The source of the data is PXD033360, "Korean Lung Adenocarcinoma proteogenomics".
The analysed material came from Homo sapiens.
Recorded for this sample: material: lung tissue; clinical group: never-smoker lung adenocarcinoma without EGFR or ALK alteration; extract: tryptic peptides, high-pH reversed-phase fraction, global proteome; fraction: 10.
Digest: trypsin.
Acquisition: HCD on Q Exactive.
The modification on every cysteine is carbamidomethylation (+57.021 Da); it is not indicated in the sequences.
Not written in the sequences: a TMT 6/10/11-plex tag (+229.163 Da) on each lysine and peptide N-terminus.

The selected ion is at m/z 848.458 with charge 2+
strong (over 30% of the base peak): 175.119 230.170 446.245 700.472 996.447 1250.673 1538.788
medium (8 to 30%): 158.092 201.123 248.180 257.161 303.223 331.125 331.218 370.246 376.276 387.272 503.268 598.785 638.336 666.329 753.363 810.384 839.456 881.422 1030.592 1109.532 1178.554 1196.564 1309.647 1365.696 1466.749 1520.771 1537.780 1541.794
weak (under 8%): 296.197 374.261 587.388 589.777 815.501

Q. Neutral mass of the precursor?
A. It comes to 1694.901 Da, via (m/z − 1.00728) × 2.

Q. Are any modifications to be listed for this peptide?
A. No reportable modification.

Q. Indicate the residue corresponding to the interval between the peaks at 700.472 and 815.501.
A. The peaks are 115.029 apart, matching aspartate (D) with residue mass 115.027.

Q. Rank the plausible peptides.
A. TDGYSGADISIIVR (0.99)

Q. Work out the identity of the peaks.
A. 700.47 y(6); 1250.67 y(12); 996.45 b(8); 446.25 b(2); 175.12 y(1); 230.17 whole tag; 1178.55 b(10)-H2O; 1196.56 b(10); 638.34 a(4); 1030.59 y(10); 331.22 b(1); 1365.70 y(13); 666.33 b(4); 257.16 y(2)-NH3; 503.27 b(3); 753.36 b(5); 881.42 b(7); 810.38 b(6); 1309.65 b(11); 1109.53 b(9); 303.22 a(1); 201.12 internal-IS; 839.46 prec-H2O^2+; 387.27 y(3); 370.25 y(3)-NH3; 331.13 internal-SGAD; 158.09 y(1)-NH3; 815.50 y(7); 587.39 y(5)

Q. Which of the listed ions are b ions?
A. b1, b2, b3, b4, b5, b6, b7, b8, b9, b10 and b11.

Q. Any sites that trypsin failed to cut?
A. Missed sites: 0.

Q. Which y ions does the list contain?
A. y1, y3, y5, y6, y7, y10, y12 and y13.

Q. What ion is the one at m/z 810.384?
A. m/z 810.384 represents b(6), namely the first 6 residues (TDGYSG), charge 1+.